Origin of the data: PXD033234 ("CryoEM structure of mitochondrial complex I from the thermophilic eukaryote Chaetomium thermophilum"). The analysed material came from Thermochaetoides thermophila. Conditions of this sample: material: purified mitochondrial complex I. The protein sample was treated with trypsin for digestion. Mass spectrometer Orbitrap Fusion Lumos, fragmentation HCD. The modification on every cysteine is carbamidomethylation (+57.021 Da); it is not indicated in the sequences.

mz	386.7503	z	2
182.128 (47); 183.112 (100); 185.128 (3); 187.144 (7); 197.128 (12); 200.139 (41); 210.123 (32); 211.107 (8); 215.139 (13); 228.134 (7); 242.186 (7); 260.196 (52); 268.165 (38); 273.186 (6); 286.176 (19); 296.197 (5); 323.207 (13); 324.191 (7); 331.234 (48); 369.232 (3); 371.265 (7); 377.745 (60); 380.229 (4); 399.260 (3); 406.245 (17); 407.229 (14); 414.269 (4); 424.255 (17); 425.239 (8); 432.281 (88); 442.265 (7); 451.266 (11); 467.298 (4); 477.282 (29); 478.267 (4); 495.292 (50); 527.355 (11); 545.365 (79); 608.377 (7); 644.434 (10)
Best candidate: QVLTALK (confidence 0.99)
Mods: none
Chemical formula: C35H65N9O10
Calculated monoisotopic mass: 771.4854 Da
Mass error: +0.8 ppm
Bond coverage: 5 of 6
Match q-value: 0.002
From protein: Uncharacterized protein (CTHT_0052320, G0SDM6)
Protein's organism: Chaetomium thermophilum
Residues the ladder does not order: L6-K7
Assigned peaks:
182.128 (47) n/a; 183.112 (100) n/a; 185.128 (3) internal-AL; 187.144 (7) internal-LT-CO; 197.128 (12) internal-LT-H2O; 200.139 (41) a2+; 210.123 (32) b2-H2O+; 211.107 (8) b2-NH3+; 215.139 (13) internal-LT; 228.134 (7) b2+; 242.186 (7) y2-H2O+; 260.196 (52) y2+; 268.165 (38) internal-LTA-H2O; 273.186 (6) y5++; 286.176 (19) internal-LTA; 296.197 (5) n/a; 323.207 (13) b3-H2O+; 324.191 (7) b3-NH3+; 331.234 (48) y3+; 369.232 (3) n/a; 371.265 (7) n/a; 377.745 (60) precursor-H2O++; 380.229 (4) n/a; 399.260 (3) internal-LTAL; 406.245 (17) n/a; 407.229 (14) n/a; 414.269 (4) y4-H2O+; 424.255 (17) b4-H2O+; 425.239 (8) b4-NH3+; 432.281 (88) y4+; 442.265 (7) b4+; 451.266 (11) n/a; 467.298 (4) n/a; 477.282 (29) n/a; 478.267 (4) n/a; 495.292 (50) b5-H2O+; 527.355 (11) y5-H2O+; 545.365 (79) y5+; 608.377 (7) b6-H2O+; 644.434 (10) y6+